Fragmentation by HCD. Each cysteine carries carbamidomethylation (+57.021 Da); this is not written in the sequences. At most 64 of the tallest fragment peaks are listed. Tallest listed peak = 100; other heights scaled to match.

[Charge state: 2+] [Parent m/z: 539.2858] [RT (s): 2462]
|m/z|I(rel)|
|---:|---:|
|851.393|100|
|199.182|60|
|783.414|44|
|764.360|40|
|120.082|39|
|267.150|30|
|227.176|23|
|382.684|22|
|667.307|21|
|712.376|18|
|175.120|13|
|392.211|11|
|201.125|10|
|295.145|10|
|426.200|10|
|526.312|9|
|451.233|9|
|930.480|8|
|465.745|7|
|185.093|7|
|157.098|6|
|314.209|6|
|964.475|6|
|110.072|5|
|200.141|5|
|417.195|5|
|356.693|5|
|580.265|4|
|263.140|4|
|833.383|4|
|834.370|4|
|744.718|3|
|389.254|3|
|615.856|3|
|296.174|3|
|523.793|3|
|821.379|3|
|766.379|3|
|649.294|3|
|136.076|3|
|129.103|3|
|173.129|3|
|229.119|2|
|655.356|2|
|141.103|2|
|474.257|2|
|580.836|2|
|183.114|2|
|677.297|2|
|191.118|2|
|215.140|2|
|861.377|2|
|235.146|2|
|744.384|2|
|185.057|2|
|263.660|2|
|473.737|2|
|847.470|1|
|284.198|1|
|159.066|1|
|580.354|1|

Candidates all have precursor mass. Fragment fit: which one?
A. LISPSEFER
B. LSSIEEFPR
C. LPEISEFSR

A fits best.

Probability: 99%
Assigned peaks:
y7+: 851.393
a2+: 199.182
y6+: 764.360
F immonium: 120.082
b2+: 227.176
y6++: 382.684
y5+: 667.307
y1+: 175.120
IS internal: 201.125
y7++: 426.200
y3+: 451.233
SP internal: 185.093
SP-CO internal: 157.098
b3+: 314.209
y8+: 964.475
y7-H2O++: 417.195
y7-H2O+: 833.383
y7-NH3+: 834.370
y5-H2O+: 649.294
IS-CO internal: 173.129
IS-H2O internal: 183.114
y8-H2O++: 473.737